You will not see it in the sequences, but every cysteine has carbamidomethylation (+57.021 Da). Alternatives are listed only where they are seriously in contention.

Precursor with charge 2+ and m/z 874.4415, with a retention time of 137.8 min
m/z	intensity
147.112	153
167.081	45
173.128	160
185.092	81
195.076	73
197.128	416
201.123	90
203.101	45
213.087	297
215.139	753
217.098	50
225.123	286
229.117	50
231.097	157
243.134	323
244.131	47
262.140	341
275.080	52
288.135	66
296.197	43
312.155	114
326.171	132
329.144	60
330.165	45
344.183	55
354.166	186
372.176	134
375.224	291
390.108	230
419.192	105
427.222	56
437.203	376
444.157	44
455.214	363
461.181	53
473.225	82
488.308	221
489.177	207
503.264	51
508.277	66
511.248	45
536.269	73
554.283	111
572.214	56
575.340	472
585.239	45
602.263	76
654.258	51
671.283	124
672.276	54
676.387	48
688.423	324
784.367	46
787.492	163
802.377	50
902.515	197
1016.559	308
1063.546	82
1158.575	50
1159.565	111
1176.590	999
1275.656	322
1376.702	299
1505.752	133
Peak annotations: y1 147.112; y2 262.140; y3 375.224; y4 488.308; y5 575.340; y6 688.423; y7 787.492; y8 902.515; y9 1016.559; y10 1176.590; y11 1275.656; y12 1376.702; y13 1505.752; b2 243.134; b3 372.176; b4 473.225; y2-H2O 244.131; y10-H2O 1158.575; y10-NH3 1159.565; b2-H2O 225.123; b3-H2O 354.166; b4-H2O 455.214; b5-H2O 554.283; a2 215.139; a3 344.183; internal TV-CO 173.128; internal TV 201.123; internal ET-CO 203.101; internal ET-H2O 213.087; internal LD 229.117; internal ET 231.097; internal CN 275.080; internal ETV-H2O 312.155; internal NDV 329.144; internal ETV 330.165; internal CND 390.108; internal VCND 489.177
Sequences that fit: {"ELETVCNDVLSLLDK": 0.99}
Cleavages seen: 13 of 14; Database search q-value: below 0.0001; From protein: 14-3-3 protein eta (YWHAH, Q04917); Protein positions: 92-106; Organism: Homo sapiens

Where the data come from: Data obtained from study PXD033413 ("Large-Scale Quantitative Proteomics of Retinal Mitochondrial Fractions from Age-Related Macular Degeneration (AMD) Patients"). This one is from Homo sapiens. Sample details: material: retinal pigment epithelium, organelle-enriched fraction; clinical group: early AMD (Minnesota Grading System stage 2). Digestion was done with trypsin. The instrument was Orbitrap Fusion Lumos.